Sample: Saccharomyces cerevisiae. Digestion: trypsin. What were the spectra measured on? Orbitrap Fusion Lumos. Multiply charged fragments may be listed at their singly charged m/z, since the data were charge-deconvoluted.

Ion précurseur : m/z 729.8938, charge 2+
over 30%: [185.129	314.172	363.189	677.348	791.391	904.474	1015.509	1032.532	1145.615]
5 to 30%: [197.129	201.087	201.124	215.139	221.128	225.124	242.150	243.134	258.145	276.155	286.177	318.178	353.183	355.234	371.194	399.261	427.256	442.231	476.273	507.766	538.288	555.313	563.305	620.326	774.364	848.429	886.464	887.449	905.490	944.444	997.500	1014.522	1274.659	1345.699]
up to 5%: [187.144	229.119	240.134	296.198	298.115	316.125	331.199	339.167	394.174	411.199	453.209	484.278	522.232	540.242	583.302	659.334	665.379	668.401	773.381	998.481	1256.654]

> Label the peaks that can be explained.
m/z 276.155: y2 +EK
m/z 363.189: y3 +S
m/z 476.273: y4 +I
m/z 563.305: y5 +S
m/z 620.326: y6 +G
m/z 677.348: y7 +G
m/z 791.391: y8 +N
m/z 904.474: y9 +L
m/z 1032.532: y10 +Q
m/z 1145.615: y11 +I
m/z 1274.659: y12 +E
m/z 1345.699: y13 +A
m/z 185.129: b2 +LA
m/z 314.172: b3 +E
m/z 427.256: b4 +I
m/z 555.313: b5 +Q
m/z 668.401: b6 +L
m/z 258.145: y2-18
m/z 659.334: y7-18
m/z 773.381: y8-18
m/z 774.364: y8-17
m/z 886.464: y9-18
m/z 887.449: y9-17
m/z 1014.522: y10-18
m/z 1015.509: y10-17
m/z 507.766: y10-18^2
m/z 1256.654: y12-18
m/z 538.288: b5-17
m/z 286.177: a3
m/z 399.261: a4
m/z 201.087: internal AE
m/z 201.124: internal SI
m/z 215.139: internal EI-28
m/z 225.124: internal EI-18
m/z 242.150: internal IQ
m/z 243.134: internal EI
m/z 316.125: internal NGGS
m/z 353.183: internal EIQ-18
m/z 355.234: internal IQL
m/z 371.194: internal EIQ
m/z 442.231: internal AEIQ
m/z 484.278: internal EIQL

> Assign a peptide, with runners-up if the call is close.
1) LAEIQLNGGSISEK, probability 99%

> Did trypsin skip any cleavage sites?
None.

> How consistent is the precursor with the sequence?
That is an error of +0.3 ppm, since the calculated m/z is 729.8936.

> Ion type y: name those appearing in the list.
y2, y3, y4, y5, y6, y7, y8, y9, y10, y11, y12 and y13.

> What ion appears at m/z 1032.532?
Peak m/z 1032.532 -> y10: the last 10 residues (QLNGGSISEK), charge 1+.